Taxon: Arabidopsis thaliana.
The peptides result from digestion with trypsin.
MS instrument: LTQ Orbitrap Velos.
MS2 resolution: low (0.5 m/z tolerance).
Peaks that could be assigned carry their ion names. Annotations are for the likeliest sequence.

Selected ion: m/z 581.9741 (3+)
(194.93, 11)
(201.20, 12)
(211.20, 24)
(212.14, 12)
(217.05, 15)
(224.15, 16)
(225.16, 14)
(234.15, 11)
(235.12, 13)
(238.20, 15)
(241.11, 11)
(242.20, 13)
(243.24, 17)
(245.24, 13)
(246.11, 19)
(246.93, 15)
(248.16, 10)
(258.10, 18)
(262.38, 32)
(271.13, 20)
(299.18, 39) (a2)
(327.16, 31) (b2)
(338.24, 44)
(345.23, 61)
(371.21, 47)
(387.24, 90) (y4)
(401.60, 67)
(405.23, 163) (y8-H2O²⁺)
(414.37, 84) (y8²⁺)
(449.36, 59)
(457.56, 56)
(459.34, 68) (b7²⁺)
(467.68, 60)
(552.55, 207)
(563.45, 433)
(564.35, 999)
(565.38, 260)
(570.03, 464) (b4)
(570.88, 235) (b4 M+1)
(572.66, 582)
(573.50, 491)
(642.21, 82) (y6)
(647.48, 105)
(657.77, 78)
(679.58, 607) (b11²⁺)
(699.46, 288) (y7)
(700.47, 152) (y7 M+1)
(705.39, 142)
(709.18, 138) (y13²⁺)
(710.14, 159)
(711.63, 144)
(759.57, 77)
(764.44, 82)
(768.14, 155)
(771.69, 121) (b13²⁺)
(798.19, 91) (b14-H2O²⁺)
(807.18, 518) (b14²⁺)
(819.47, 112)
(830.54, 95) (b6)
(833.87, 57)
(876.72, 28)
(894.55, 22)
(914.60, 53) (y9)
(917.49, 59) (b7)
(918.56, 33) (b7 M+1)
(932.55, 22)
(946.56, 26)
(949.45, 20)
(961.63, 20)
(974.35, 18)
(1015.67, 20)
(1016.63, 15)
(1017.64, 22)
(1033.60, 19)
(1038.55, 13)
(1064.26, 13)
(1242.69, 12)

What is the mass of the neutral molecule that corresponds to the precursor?
(m/z − 1.00728) × 3 = 1742.900 Da.

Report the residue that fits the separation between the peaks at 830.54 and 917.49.
The difference is 86.95, which corresponds to serine (S), residue mass 87.03.

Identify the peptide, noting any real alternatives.
YYKDFLSQGVRPSAL
Probability correct: 99%

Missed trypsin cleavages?
Cleavage was missed after K3, for a total of 1.

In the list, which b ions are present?
b2, b4, b6, b7, b11, b13 and b14.